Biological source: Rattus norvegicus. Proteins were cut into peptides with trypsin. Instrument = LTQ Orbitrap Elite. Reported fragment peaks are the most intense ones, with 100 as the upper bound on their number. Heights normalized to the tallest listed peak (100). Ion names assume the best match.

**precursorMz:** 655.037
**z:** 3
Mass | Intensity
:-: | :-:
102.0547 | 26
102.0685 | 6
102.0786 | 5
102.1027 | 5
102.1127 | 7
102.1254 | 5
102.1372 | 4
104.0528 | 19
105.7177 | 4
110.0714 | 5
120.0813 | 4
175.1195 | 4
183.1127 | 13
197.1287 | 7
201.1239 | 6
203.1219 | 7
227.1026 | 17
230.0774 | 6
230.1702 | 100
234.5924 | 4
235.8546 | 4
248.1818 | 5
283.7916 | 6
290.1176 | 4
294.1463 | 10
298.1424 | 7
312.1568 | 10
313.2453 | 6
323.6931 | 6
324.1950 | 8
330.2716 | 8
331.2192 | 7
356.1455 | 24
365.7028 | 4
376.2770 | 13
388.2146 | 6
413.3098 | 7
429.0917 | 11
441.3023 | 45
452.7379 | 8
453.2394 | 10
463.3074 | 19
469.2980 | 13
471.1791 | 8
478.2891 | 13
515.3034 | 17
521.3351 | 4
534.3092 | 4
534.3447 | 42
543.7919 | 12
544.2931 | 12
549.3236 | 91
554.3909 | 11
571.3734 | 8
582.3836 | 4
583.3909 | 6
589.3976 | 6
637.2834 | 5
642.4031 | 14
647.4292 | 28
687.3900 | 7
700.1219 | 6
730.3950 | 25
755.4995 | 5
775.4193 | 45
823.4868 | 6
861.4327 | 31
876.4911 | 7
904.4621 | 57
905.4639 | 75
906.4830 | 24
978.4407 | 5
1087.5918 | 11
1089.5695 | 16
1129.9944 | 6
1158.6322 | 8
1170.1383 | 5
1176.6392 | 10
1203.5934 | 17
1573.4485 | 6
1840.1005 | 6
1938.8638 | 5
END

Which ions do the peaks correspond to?
m/z 104.0528: M immonium
m/z 230.1702: whole tag
m/z 376.2770: y1
m/z 463.3074: y2
m/z 515.3034: b3
m/z 534.3447: y3
m/z 647.4292: y4
m/z 730.3950: b6
m/z 861.4327: b7
m/z 1203.5934: b10

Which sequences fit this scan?
- [TMT6plex]-IGN[Deamidated]TGGMLDNILASK[TMT6plex]: highly likely

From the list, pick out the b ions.
b3, b6, b7 and b10.